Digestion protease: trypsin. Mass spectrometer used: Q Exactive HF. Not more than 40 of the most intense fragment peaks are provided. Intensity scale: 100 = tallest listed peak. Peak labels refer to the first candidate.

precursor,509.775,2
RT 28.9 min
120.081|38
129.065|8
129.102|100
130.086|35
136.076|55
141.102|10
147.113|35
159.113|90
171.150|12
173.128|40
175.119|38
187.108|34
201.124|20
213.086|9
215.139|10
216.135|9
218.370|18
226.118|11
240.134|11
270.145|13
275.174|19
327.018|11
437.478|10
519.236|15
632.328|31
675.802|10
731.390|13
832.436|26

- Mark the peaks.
  129.07 [internal GA], 129.10 [y1-H2O], 130.09 [y1-NH3], 147.11 [y1], 159.11 [a2], 187.11 [b2], 201.12 [y2-NH3], 270.15 [b3-H2O], 275.17 [y3], 519.24 [y5], 632.33 [y6], 731.39 [y7], 832.44 [y8]

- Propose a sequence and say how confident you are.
  1. SVTVIEDGAK 98%

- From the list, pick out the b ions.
  b2.

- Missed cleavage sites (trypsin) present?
  None.